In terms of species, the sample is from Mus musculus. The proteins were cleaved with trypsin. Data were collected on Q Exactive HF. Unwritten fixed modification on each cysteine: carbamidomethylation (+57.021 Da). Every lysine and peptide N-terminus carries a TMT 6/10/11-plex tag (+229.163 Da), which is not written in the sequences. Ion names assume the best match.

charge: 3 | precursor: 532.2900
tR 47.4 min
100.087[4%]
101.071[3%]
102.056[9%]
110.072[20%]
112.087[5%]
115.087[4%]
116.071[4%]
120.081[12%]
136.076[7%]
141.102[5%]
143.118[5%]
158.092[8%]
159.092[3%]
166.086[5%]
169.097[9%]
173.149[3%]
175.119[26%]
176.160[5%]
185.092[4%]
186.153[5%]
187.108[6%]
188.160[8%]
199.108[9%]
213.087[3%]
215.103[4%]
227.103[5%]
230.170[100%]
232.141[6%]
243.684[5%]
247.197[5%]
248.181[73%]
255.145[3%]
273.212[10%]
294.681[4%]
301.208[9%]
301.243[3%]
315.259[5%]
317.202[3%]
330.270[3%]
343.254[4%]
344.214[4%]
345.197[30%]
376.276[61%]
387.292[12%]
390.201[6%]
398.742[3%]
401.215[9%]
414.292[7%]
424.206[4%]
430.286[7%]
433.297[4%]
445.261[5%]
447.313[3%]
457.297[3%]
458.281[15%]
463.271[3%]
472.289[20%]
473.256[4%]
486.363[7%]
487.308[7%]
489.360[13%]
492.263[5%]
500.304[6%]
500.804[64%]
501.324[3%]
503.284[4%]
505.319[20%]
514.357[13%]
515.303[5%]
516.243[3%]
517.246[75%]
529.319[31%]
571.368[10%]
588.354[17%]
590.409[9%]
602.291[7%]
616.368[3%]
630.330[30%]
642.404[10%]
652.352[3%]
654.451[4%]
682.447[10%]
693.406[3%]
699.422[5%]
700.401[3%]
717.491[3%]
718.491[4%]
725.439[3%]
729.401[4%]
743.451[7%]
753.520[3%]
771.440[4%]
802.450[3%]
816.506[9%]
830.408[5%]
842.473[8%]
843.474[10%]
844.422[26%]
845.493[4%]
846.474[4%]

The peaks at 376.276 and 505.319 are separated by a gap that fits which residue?
The gap equals 129.043 and corresponds to glutamate (E), which has a residue mass of 129.043.

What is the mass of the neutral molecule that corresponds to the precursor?
1593.848 Da; that is (m/z − 1.00728) times 3.

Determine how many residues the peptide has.
10 residues long.

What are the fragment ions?
* 376.276 = y1 +K
* 505.319 = y2 +E
* 652.352 = y3 +M(ox)
* 345.197 = b1 +D
* 517.246 = b3 +GD
* 630.330 = b4 +I
* 729.401 = b5 +V
* 844.422 = b6 +D
* 487.308 = y2-18
* 588.354 = y3-64
* 802.450 = y5-64
* 317.202 = a1
* 102.056 = immonium E
* 230.170 = tag ion

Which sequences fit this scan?
1. DGDIVDVM(ox)EK, fairly high

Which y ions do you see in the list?
y1, y2 and y3.

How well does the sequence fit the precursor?
Computed m/z 532.2848, giving +9.8 ppm error.

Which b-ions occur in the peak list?
b1, b3, b4, b5 and b6.